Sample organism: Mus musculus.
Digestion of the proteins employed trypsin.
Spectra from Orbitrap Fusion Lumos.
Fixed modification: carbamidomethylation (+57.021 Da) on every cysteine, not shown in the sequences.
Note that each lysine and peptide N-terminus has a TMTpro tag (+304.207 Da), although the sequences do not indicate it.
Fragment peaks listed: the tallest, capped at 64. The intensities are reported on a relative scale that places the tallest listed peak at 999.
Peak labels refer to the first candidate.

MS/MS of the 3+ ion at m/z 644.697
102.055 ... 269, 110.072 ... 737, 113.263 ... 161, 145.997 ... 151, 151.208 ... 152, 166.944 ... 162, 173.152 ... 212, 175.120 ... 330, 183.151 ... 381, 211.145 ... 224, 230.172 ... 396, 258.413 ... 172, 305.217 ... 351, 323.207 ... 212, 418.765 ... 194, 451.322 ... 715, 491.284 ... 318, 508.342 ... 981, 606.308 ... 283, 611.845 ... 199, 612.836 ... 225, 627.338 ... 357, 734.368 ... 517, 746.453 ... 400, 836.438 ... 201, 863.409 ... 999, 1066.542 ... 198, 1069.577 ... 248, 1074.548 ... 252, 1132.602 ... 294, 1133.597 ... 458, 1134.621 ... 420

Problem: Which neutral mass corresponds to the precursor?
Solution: Taking the proton mass 1.00728 off the m/z and then multiplying by 3 gives 1931.069 Da.

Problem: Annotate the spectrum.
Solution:
* 451.322 = y1 +K
* 508.342 = y2 +G
* 323.207 = y3²⁺ +H
* 746.453 = y4 +T
* 491.284 = b2 +GE
* 606.308 = b3 +D
* 734.368 = b4 +Q
* 863.409 = b5 +E
* 183.151 = int PI-CO
* 211.145 = int PI
* 102.055 = imm(E)
* 110.072 = imm(H)
* 305.217 = intact tag

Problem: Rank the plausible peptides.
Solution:
  GEDQEPIITHGK - 0.99

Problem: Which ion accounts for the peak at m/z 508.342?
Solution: Ion y2 is the peak at m/z 508.342: the last 2 residues (GK), charge 1+.